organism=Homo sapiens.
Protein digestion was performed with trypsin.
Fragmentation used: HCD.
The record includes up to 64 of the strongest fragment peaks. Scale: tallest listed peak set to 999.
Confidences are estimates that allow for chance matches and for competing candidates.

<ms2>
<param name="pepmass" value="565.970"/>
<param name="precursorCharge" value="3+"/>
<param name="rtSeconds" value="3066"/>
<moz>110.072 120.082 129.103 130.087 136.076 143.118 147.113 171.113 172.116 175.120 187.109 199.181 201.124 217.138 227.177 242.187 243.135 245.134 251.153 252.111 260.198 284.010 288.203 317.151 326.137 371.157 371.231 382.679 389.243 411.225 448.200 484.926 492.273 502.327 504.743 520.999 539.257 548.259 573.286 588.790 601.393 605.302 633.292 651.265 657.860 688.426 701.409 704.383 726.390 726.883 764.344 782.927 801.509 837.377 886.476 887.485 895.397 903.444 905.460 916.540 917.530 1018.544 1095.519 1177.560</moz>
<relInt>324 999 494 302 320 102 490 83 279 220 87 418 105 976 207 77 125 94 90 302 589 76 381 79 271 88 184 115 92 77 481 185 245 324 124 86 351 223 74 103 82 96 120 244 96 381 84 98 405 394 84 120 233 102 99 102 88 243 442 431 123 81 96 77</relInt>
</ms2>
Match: MLHNHFDLSVIELK, probability 99%
Molecular formula: C77H122N20O21S | Theoretical neutral mass: 1694.8814 Da | Protein: Cell division control protein 45 homolog (CDC45, O75419) | Taxon: Homo sapiens | Neutral mass: 1694.888 Da | Order not fixed by the main ion series: N4-H5
Interpreted peaks: Imm-F 120.082; a2 217.138; y2 260.198; y1-18 129.103; y1 147.113; b7(2+) 448.200; y8 916.540; y12(2+) 726.390; y6 688.426; b9-18(2+) 539.257; Imm-H 110.072; y4 502.327; HN internal 252.111; y1-17 130.087; y7 801.509; b9(2+) 548.259; y3-18 371.231; IE internal 243.135; b8(2+) 504.743; b5 633.292; y13(2+) 782.927; LS internal 201.124; b10-18(2+) 588.790; a5 605.302; y11(2+) 657.860; b9 1095.519; b2 245.134; y3 389.243; LH internal 251.153; b7 895.397; SV internal 187.109; y5 601.393; b5(2+) 317.151; y2-18 242.187; b10-17 1177.560